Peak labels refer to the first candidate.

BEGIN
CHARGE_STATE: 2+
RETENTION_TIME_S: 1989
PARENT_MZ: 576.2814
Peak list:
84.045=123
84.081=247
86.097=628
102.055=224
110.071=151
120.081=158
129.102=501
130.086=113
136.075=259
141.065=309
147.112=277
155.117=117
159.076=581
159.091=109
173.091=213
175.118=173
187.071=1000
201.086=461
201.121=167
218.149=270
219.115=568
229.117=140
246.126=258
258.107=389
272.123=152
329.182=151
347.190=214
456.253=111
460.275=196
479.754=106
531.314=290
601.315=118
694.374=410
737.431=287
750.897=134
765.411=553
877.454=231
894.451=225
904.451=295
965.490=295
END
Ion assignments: b2 = 187.071, imm. L/I = 86.097, a2 = 159.076, y7 = 765.411, y1-H2O = 129.102, internal EA = 201.086, y6 = 694.374, b3 = 258.107, y9 = 965.490, y5 = 531.314, y1 = 147.112, y2 = 218.149, imm. Y = 136.075, imm. K-NH3 = 84.081, y8 = 894.451, imm. E = 102.055, y3 = 347.190, internal EA-CO = 173.091, y4 = 460.275, y2-NH3 = 201.121, internal AEA = 272.123, y3-H2O = 329.182, imm. E-H2O = 84.045, y1-NH3 = 130.086
Sequences that fit:
  GEAEAYAIEAK (99%)
PTMs: none; Theoretical neutral mass: 1150.5506 Da; Error: -2.1 ppm; Share of listed intensity explained: 71%; Backbone bonds with an ion: 9 of 10; Taxon: Nasonia vitripennis; Residues whose order the peaks leave open: G1-E2

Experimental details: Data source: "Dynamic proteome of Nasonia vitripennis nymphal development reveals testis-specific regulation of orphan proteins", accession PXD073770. The sample under study is from Nasonia vitripennis. Proteolytic enzyme: trypsin. Data acquired on Q Exactive HF.